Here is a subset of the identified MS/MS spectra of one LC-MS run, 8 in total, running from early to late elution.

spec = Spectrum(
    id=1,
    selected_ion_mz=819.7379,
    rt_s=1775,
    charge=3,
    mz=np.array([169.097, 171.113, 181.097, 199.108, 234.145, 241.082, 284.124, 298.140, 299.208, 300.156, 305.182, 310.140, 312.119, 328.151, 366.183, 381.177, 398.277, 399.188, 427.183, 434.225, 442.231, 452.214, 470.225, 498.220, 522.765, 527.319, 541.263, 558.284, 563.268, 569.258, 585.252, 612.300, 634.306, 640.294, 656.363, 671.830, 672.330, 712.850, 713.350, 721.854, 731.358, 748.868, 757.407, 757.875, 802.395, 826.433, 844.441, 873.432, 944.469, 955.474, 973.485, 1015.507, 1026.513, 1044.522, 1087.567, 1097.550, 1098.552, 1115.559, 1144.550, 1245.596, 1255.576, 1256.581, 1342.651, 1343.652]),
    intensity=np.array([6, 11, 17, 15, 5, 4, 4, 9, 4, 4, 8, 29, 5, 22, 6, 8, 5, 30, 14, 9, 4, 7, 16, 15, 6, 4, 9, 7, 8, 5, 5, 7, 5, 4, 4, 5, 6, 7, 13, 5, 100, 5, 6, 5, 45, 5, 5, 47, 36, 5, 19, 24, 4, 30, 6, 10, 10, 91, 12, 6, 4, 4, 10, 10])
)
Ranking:
* KAVVEETSEAAPTEAAAAPAEEASK (prob. 0.99)
Monoisotopic mass: 2456.1918 Da | Error: +0.0 ppm
Ion assignments:
m/z 234.145: y2 +SK
m/z 305.182: y3 +A
m/z 434.225: y4 +E
m/z 563.268: y5 +E
m/z 634.306: y6 +A
m/z 731.358: y7 +P
m/z 366.183: y7(2+)
m/z 802.395: y8 +A
m/z 873.432: y9 +A
m/z 944.469: y10 +A
m/z 1015.507: y11 +A
m/z 1144.550: y12 +E
m/z 1245.596: y13 +T
m/z 1342.651: y14 +P
m/z 671.830: y14(2+)
m/z 299.208: b3 +KAV
m/z 398.277: b4 +V
m/z 527.319: b5 +E
m/z 656.363: b6 +E
m/z 757.407: b7 +T
m/z 844.441: b8 +S
m/z 973.485: b9 +E
m/z 1044.522: b10 +A
m/z 522.765: b10(2+)
m/z 1115.559: b11 +A
m/z 558.284: b11(2+)
m/z 721.854: b14(2+) +PTE
m/z 713.350: y7-H2O
m/z 826.433: b8-H2O
m/z 955.474: b9-H2O
m/z 1026.513: b10-H2O
m/z 1097.550: b11-H2O
m/z 712.850: b14-H2O(2+)
m/z 1087.567: a11
m/z 169.097: internal AP
m/z 171.113: internal AV
m/z 181.097: internal PT-H2O
m/z 199.108: internal PT
m/z 298.140: internal PAE
m/z 310.140: internal PTE-H2O
m/z 328.151: internal PTE
m/z 399.188: internal APTE
m/z 427.183: internal PAEE
m/z 470.225: internal PTEAA
m/z 498.220: internal PAEEA
m/z 541.263: internal PTEAAA
m/z 585.252: internal PAEEAS
m/z 672.330: y14(2+) 13C
m/z 1098.552: b11-H2O 13C
m/z 1343.652: y14 13C

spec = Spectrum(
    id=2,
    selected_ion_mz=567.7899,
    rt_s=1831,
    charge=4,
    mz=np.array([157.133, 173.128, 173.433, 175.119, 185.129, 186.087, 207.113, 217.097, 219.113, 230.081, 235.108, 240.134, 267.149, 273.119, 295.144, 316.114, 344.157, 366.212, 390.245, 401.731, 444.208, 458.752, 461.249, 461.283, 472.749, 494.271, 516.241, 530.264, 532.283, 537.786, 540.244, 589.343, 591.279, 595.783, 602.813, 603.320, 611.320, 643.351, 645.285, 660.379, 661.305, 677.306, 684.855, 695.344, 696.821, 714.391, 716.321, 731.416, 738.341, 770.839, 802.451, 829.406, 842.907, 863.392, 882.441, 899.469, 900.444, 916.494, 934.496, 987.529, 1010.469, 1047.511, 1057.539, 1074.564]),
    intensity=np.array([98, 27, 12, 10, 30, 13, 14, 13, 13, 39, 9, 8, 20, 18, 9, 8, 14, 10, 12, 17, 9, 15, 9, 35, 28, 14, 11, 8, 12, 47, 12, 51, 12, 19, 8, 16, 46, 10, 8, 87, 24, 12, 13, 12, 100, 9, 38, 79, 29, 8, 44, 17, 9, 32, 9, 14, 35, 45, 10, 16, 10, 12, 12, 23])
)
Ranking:
* ALSGQKDEAFFSANAAAQASRK (prob. 0.99)
Monoisotopic mass: 2267.1295 Da | Error: +0.5 ppm | Source protein: 5-methyltetrahydropteroyltriglutamate--homocysteine methyltransferase (BvMS1, Q4H1G2)
Ion assignments:
m/z 390.245: y3 +SRK
m/z 461.283: y4 +A
m/z 589.343: y5 +Q
m/z 660.379: y6 +A
m/z 731.416: y7 +A
m/z 366.212: y7(2+)
m/z 802.451: y8 +A
m/z 401.731: y8(2+)
m/z 916.494: y9 +N
m/z 458.752: y9(2+)
m/z 987.529: y10 +A
m/z 494.271: y10(2+)
m/z 1074.564: y11 +S
m/z 537.786: y11(2+)
m/z 611.320: y12(2+) +F
m/z 684.855: y13(2+) +F
m/z 695.344: y20(3+)
m/z 185.129: b2 +AL
m/z 829.406: b8
m/z 900.444: b9 +A
m/z 1047.511: b10 +F
m/z 643.351: y6-NH3
m/z 714.391: y7-NH3
m/z 899.469: y9-NH3
m/z 1057.539: y11-NH3
m/z 602.813: y12-NH3(2+)
m/z 157.133: a2
m/z 186.087: internal GQ
m/z 207.113: internal FS-CO
m/z 217.097: internal FS-H2O
m/z 219.113: internal AF
m/z 235.108: internal FS
m/z 267.149: internal FF-CO
m/z 273.119: internal SGQ
m/z 295.144: internal FF
m/z 316.114: internal DEA
m/z 344.157: internal SANA
m/z 444.208: internal KDEA

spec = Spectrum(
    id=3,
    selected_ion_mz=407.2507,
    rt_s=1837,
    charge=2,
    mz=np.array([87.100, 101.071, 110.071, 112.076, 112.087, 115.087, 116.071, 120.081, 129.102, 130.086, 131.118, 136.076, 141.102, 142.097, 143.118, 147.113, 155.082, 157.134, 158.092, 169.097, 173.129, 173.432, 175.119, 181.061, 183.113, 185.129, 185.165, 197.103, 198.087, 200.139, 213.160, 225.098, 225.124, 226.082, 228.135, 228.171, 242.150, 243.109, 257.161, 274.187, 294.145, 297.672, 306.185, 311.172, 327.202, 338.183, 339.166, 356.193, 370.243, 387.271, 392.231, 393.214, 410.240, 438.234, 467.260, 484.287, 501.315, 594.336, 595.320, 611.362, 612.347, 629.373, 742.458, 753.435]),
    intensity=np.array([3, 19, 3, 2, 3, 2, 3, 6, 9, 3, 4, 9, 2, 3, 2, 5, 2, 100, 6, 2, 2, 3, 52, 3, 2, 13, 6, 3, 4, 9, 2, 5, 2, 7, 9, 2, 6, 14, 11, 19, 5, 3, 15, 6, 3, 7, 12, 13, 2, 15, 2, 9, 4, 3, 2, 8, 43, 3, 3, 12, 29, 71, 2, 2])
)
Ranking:
* ALQNLVR (prob. 0.99)
Monoisotopic mass: 812.4868 Da | Error: +0.0 ppm | Source protein: Peptidase C14 caspase domain-containing protein (BVRB_001050, A0A0J8DZ93)
Ion assignments:
m/z 175.119: y1 +R
m/z 274.187: y2 +V
m/z 387.271: y3 +L
m/z 501.315: y4 +N
m/z 629.373: y5 +Q
m/z 742.458: y6 +L
m/z 185.129: b2 +AL
m/z 158.092: y1-NH3
m/z 257.161: y2-NH3
m/z 370.243: y3-NH3
m/z 484.287: y4-NH3
m/z 612.347: y5-NH3
m/z 157.134: a2
m/z 185.165: internal LV-CO
m/z 200.139: internal NL-CO
m/z 213.160: internal LV
m/z 228.135: internal NL
m/z 242.150: internal LQ
m/z 243.109: internal QN
m/z 327.202: internal NLV
m/z 356.193: internal LQN
m/z 101.071: Imm-Q
m/z 112.087: Imm-R-NH3

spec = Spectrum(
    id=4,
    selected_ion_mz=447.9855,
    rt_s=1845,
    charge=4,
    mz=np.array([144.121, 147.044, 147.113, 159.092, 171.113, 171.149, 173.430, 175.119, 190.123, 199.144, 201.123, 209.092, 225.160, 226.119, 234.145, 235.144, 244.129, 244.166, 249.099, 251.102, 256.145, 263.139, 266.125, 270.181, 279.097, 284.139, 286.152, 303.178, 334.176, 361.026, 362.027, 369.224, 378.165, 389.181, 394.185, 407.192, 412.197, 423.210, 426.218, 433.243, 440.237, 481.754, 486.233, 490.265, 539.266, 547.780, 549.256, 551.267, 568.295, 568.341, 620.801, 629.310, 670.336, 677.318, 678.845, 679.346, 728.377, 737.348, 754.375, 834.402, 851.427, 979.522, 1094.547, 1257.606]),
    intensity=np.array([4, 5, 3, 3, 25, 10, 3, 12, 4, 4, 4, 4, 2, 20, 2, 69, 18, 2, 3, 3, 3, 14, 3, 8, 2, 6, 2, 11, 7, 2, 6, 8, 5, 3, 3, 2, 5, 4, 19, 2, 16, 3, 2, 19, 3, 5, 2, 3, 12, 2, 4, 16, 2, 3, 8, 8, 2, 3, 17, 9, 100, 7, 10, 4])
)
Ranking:
* YVAVVYDKPWQHQR (prob. 0.99)
Monoisotopic mass: 1787.9107 Da | Error: +1.2 ppm | Source protein: Cystatin domain-containing protein (BVRB_8g184860, A0A0J8EMH9)
Ion assignments:
m/z 175.119: y1 +R
m/z 303.178: y2 +Q
m/z 440.237: y3 +H
m/z 568.295: y4 +Q
m/z 754.375: y5 +W
m/z 851.427: y6 +P
m/z 426.218: y6(2+)
m/z 979.522: y7 +K
m/z 490.265: y7(2+)
m/z 1094.547: y8 +D
m/z 547.780: y8(2+)
m/z 1257.606: y9 +Y
m/z 629.310: y9(2+)
m/z 678.845: y10(2+) +V
m/z 728.377: y11(2+) +V
m/z 263.139: b2 +YV
m/z 334.176: b3 +A
m/z 433.243: b4 +V
m/z 286.152: y2-NH3
m/z 423.210: y3-NH3
m/z 551.267: y4-NH3
m/z 737.348: y5-NH3
m/z 834.402: y6-NH3
m/z 481.754: y7-NH3(2+)
m/z 539.266: y8-NH3(2+)
m/z 620.801: y9-NH3(2+)
m/z 670.336: y10-NH3(2+)
m/z 235.144: a2
m/z 171.113: internal VA
m/z 171.149: internal VV-CO
m/z 199.144: internal VV
m/z 244.129: internal DK
m/z 251.102: internal YD-CO
m/z 256.145: internal PW-CO
m/z 266.125: internal QH
m/z 270.181: internal VAV
m/z 279.097: internal YD
m/z 284.139: internal PW
m/z 378.165: internal VYD
m/z 394.185: internal QHQ
m/z 407.192: internal YDK
m/z 412.197: internal PWQ
m/z 549.256: internal PWQH
m/z 677.318: internal PWQHQ
m/z 159.092: Imm-W
m/z 679.346: y10(2+) 13C

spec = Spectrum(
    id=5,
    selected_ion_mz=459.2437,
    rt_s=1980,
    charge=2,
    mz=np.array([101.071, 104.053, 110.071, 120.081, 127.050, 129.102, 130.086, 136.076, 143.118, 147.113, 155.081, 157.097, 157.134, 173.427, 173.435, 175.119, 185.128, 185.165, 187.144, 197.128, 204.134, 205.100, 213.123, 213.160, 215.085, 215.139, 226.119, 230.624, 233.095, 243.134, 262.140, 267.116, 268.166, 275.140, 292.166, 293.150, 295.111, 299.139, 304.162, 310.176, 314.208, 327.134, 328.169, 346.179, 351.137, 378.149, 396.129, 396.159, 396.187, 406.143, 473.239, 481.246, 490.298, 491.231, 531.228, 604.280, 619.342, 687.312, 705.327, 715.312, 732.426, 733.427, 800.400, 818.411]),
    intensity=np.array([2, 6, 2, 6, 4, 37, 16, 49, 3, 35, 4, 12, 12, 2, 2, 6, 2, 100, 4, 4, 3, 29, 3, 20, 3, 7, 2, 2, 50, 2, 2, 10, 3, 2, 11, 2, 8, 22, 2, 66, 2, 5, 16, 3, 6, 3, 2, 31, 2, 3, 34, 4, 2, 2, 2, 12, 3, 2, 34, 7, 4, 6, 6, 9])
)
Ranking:
* VLTMYYK (prob. 0.99)
Monoisotopic mass: 916.4728 Da | Error: +0.0 ppm | Source protein: SIEP1L protein (siep1l, Q39436)
Ion assignments:
m/z 147.113: y1 +K
m/z 310.176: y2 +Y
m/z 473.239: y3 +Y
m/z 604.280: y4 +M
m/z 705.327: y5 +T
m/z 818.411: y6 +L
m/z 213.160: b2 +VL
m/z 314.208: b3 +T
m/z 129.102: y1-H2O
m/z 130.086: y1-NH3
m/z 292.166: y2-H2O
m/z 293.150: y2-NH3
m/z 687.312: y5-H2O
m/z 800.400: y6-H2O
m/z 185.165: a2
m/z 187.144: internal LT-CO
m/z 197.128: internal LT-H2O
m/z 205.100: internal TM-CO
m/z 215.085: internal TM-H2O
m/z 215.139: internal LT
m/z 233.095: internal TM
m/z 267.116: internal MY-CO
m/z 295.111: internal MY
m/z 299.139: internal YY-CO
m/z 327.134: internal YY
m/z 328.169: internal LTM-H2O
m/z 346.179: internal LTM
m/z 378.149: internal TMY-H2O
m/z 396.159: internal TMY
m/z 104.053: Imm-M
m/z 136.076: Imm-Y

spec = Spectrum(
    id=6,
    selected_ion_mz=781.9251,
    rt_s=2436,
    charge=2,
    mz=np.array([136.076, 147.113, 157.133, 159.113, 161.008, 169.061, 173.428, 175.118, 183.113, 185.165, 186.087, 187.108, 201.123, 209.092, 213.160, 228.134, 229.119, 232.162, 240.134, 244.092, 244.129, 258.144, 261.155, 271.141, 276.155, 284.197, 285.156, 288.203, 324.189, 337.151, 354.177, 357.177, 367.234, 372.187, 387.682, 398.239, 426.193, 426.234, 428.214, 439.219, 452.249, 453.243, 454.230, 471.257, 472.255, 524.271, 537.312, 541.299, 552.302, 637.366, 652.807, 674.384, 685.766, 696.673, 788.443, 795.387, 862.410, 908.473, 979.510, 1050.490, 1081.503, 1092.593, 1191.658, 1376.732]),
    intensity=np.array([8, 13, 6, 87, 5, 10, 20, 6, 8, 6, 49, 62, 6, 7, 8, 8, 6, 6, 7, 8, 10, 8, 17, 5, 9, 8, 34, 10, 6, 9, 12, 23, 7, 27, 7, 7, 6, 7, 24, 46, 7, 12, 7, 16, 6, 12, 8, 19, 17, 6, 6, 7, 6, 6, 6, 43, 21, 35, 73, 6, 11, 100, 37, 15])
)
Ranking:
* SVGQVLAINEIYEK (prob. 0.99)
Monoisotopic mass: 1561.8352 Da | Error: +0.3 ppm | Source protein: 60S ribosomal protein L18a (BVRB_001600, A0A0J8DZ59)
Ion assignments:
m/z 147.113: y1 +K
m/z 276.155: y2 +E
m/z 439.219: y3 +Y
m/z 552.302: y4 +I
m/z 795.387: y6 +NE
m/z 908.473: y7 +I
m/z 979.510: y8 +A
m/z 1092.593: y9 +L
m/z 1191.658: y10 +V
m/z 1376.732: y12 +GQ
m/z 187.108: b2 +SV
m/z 244.129: b3 +G
m/z 372.187: b4 +Q
m/z 471.257: b5 +V
m/z 258.144: y2-H2O
m/z 354.177: b4-H2O
m/z 453.243: b5-H2O
m/z 454.230: b5-NH3
m/z 637.366: b7-H2O
m/z 159.113: a2
m/z 185.165: internal VL-CO
m/z 186.087: internal GQ
m/z 213.160: internal VL
m/z 228.134: internal QV
m/z 244.092: internal NE
m/z 284.197: internal VLA
m/z 285.156: internal VGQ
m/z 357.177: internal INE
m/z 398.239: internal GQVL
m/z 428.214: internal AINE
m/z 136.076: Imm-Y

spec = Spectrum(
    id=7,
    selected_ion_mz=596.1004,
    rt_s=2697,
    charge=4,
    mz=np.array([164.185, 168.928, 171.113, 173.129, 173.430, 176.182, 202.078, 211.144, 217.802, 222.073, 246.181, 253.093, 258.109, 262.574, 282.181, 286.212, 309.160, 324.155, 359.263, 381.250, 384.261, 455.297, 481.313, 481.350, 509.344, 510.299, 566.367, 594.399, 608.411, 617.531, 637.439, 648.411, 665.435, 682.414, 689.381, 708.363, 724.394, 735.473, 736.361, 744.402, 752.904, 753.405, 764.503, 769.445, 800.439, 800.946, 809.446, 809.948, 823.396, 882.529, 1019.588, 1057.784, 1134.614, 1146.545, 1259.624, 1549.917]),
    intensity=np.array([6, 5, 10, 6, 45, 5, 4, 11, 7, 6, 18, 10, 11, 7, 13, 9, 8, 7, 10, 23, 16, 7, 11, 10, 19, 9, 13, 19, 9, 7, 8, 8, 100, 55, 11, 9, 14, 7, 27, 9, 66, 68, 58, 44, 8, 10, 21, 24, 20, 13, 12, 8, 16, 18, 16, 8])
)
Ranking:
* GVKVPLAVLGAEIDHLSPPELVK (prob. 0.99)
Monoisotopic mass: 2380.3730 Da | Error: -0.2 ppm | Source protein: Dienelactone hydrolase domain-containing protein (BVRB_5g124140, A0A0J8B9V6)
Ion assignments:
m/z 246.181: y2 +VK
m/z 359.263: y3 +L
m/z 682.414: y6 +PPE
m/z 769.445: y7 +S
m/z 882.529: y8 +L
m/z 1019.588: y9 +H
m/z 510.299: y9(2+)
m/z 1134.614: y10 +D
m/z 724.394: y13(2+) +AEI
m/z 752.904: y14(2+) +G
m/z 809.446: y15(2+) +L
m/z 384.261: b4
m/z 481.313: b5 +P
m/z 594.399: b6 +L
m/z 665.435: b7 +A
m/z 764.503: b8 +V
m/z 800.439: y15-H2O(2+)
m/z 648.411: b7-NH3
m/z 637.439: a7
m/z 171.113: internal AV
m/z 211.144: internal PL
m/z 253.093: internal DH
m/z 258.109: internal GAE
m/z 282.181: internal PLA
m/z 324.155: internal PPE
m/z 381.250: internal VPLA
m/z 753.405: y14(2+) 13C
m/z 800.946: y15-H2O(2+) 13C
m/z 809.948: y15(2+) 13C

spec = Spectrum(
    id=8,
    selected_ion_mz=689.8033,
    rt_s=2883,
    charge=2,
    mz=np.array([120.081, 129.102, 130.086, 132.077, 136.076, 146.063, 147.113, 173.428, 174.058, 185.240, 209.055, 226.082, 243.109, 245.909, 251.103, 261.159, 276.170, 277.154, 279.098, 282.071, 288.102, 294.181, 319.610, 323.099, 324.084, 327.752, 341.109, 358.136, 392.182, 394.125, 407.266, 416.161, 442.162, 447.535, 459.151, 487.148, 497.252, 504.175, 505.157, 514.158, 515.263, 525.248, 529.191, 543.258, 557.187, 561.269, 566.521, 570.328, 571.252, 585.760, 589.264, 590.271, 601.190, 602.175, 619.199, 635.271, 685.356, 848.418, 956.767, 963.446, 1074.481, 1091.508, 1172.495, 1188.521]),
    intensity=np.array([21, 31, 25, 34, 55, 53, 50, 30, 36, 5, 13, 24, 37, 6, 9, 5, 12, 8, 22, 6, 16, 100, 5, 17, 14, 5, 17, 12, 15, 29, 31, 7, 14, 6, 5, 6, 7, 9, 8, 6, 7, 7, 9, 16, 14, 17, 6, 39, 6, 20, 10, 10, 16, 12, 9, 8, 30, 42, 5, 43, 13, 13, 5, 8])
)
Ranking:
* (ac)-MNQDYDYLFK (prob. 0.99)
Monoisotopic mass: 1377.5911 Da | Error: +0.7 ppm | Source protein: Uncharacterized protein (BVRB_007960, A0A0J8DX81)
Ion assignments:
m/z 147.113: y1 +K
m/z 294.181: y2 +F
m/z 407.266: y3 +L
m/z 570.328: y4 +Y
m/z 685.356: y5 +D
m/z 848.418: y6 +Y
m/z 963.446: y7 +D
m/z 1091.508: y8 +Q
m/z 174.058: b1 +(ac)-M
m/z 288.102: b2 +N
m/z 416.161: b3 +Q
m/z 129.102: y1-H2O
m/z 130.086: y1-NH3
m/z 276.170: y2-H2O
m/z 277.154: y2-NH3
m/z 1074.481: y8-NH3
m/z 1188.521: y9-NH3
m/z 514.158: b4-NH3
m/z 146.063: a1
m/z 243.109: internal NQ
m/z 251.103: internal DY-CO
m/z 261.159: internal LF
m/z 279.098: internal DY
m/z 358.136: internal NQD
m/z 392.182: internal DYL
m/z 394.125: internal DYD
m/z 442.162: internal YDY
m/z 557.187: internal DYDY
m/z 120.081: Imm-F
m/z 136.076: Imm-Y

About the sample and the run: Salmon, beef fat and beetroot were mixed in 20% steps (21 mixtures), cooked repeatedly in ceramic vessels and the charred foodcrust was sampled after the 1st, 5th and 9th cooking and after 52 days of burial. Proteomics tested how well the recovered proteins reflect the food input. This deposit holds a few food reference runs and a foodcrust run. Cleaved with trypsin. Setup: Orbitrap Fusion, HCD.